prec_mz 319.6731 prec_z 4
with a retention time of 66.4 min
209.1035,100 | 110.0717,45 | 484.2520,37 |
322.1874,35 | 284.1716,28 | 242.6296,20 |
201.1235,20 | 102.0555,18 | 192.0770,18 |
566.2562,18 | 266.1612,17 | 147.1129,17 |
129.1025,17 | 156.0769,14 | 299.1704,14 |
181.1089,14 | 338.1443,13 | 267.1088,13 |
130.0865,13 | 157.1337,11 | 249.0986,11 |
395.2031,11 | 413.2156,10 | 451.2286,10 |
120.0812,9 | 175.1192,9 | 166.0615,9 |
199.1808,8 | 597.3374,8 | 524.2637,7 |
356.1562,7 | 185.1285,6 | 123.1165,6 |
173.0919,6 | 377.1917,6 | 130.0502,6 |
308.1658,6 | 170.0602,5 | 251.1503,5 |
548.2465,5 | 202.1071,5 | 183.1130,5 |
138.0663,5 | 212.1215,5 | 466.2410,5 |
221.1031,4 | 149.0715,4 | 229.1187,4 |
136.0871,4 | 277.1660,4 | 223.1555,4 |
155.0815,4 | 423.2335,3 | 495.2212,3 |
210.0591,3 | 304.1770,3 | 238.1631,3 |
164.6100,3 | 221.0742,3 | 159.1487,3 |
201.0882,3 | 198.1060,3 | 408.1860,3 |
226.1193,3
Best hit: AHIEDLLAEHK
Chance of being right: 99%
Modified residues: none
Formula: C56H90N16O18
Intensity explained: 78%
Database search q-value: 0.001
Protein match: Nop domain-containing protein (nol-58, O45012)
Ion assignments: 147.11 = y1, 284.17 = y2, 413.22 = y3, 484.25 = y4, 242.63 = y4(2+), 597.34 = y5, 299.17 = y5(2+), 209.10 = b2, 322.19 = b3, 451.23 = b4, 226.12 = b4(2+), 566.26 = b5, 377.19 = b10(3+), 129.10 = y1-H2O, 130.09 = y1-NH3, 266.16 = y2-H2O, 395.20 = y3-H2O, 198.11 = y3-H2O(2+), 466.24 = y4-H2O, 304.18 = b3-H2O, 548.25 = b5-H2O, 423.23 = b8-H2O(2+), 181.11 = a2, 157.13 = LA-CO internal, 173.09 = AE-CO internal, 185.13 = LA internal, 201.09 = AE internal, 201.12 = DL-CO internal, 223.16 = HI-CO internal, 229.12 = DL internal, 249.10 = EH-H2O internal, 251.15 = HI internal, 267.11 = EH internal, 338.14 = AEH internal, 495.22 = HIED internal, 102.06 = imm(E), 110.07 = imm(H)

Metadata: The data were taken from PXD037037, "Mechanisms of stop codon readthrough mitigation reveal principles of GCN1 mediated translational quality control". Species in the dataset: Caenorhabditis elegans and Homo sapiens. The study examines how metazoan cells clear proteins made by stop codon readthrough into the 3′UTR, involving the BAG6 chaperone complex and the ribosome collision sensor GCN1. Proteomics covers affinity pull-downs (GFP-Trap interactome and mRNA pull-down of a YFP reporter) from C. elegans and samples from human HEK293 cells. Enzymatic digestion was performed using trypsin. The measurements used Q Exactive HF as the mass spectrometer and HCD for fragmentation.